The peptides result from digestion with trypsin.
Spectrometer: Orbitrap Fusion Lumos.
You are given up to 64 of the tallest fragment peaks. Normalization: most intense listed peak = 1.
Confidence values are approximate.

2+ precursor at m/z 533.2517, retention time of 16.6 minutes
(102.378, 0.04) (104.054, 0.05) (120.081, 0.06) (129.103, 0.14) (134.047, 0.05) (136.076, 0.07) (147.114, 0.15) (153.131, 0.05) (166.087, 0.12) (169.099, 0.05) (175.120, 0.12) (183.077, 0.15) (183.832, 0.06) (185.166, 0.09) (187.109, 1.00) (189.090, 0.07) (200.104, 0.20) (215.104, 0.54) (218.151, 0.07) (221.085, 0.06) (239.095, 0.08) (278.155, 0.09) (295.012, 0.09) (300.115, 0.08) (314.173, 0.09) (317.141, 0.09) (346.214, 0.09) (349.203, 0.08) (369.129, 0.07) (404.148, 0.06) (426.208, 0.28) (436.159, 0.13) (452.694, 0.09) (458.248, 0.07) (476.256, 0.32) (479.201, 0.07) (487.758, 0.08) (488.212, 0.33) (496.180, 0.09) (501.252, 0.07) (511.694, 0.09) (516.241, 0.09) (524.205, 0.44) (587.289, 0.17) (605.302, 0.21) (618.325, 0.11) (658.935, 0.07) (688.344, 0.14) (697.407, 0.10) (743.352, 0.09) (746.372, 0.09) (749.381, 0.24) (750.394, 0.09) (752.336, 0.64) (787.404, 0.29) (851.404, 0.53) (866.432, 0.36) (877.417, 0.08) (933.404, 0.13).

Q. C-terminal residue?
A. K (lysine).

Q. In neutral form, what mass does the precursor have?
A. Mass (neutral) 1064.489 Da, computed as (m/z − 1.00728) × 2.

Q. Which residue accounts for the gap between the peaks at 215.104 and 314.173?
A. Gap 99.069: valine (V), residue mass 99.068.

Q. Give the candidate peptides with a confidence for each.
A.
#1 DVVM(ox)EPTMK, 0.99

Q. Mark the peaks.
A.
147.114 → y(1)
278.155 → y(2)
476.256 → y(4)
605.302 → y(5)
752.336 → y(6)
851.404 → y(7)
426.208 → y(7)(2+)
215.104 → b(2)
314.173 → b(3)
129.103 → y(1)-H2O
458.248 → y(4)-H2O
587.289 → y(5)-H2O
787.404 → y(7)-CH4SO
187.109 → a(2)
501.252 → prec-CH4SO(2+)
104.054 → immonium M

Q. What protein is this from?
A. RNA cytidine acetyltransferase (NAT10, Q9H0A0), residues 923 to 931.

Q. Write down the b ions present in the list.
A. b2 and b3.